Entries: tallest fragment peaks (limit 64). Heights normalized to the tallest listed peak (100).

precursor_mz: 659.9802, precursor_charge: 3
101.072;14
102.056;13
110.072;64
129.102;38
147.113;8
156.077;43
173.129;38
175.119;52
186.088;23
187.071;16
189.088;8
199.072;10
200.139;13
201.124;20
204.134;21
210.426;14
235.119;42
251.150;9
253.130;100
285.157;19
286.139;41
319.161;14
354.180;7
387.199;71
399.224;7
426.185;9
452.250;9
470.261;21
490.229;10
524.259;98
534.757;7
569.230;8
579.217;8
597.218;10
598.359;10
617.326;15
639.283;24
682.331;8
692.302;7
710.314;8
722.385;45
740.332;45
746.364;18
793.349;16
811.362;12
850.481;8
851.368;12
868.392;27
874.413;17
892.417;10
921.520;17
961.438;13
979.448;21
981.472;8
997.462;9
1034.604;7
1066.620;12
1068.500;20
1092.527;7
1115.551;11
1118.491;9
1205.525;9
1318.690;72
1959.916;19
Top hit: ESENHLTVSLQTDHPDR
Certainty: 99%
Modifications: none | Elemental formula: C81H128N26O32 | Calculated mass: 1976.9188 Da | Precursor mass error: -0.0 ppm | Bonds covered: 11 of 16 | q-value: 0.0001 | Source protein: Sporulation initiation phosphotransferase B (spo0B, P06535) | Precursor neutral mass: 1976.919 Da
Annotated peaks: 524.26 is y4, 387.20 is y3, 110.07 is immonium H, 175.12 is y1, 740.33 is y6, 235.12 is int(HP), 173.13 is int(TV-CO), 868.39 is y7, 639.28 is y5, 979.45 is b9-H2O, 1068.50 is y9, 201.12 is int(TV), 793.35 is b7-H2O, 101.07 is immonium Q, 102.06 is a1, 851.37 is y7-NH3, 811.36 is b7, 490.23 is b9-H2O²⁺, 597.22 is b5, 892.42 is b8-H2O, 199.07 is b2-H2O, 997.46 is b9, 251.15 is int(HL), 426.19 is y7-NH3²⁺, 569.23 is a5, 710.31 is b6, 981.47 is y8, 579.22 is b5-H2O, 189.09 is a2, 692.30 is b6-H2O, 534.76 is y9²⁺, 1092.53 is b10-H2O

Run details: Sample organism: Bacillus subtilis subsp. subtilis str. 168. Sample details: strain: 168. Digestion was done with trypsin. The peptides were measured on Q Exactive.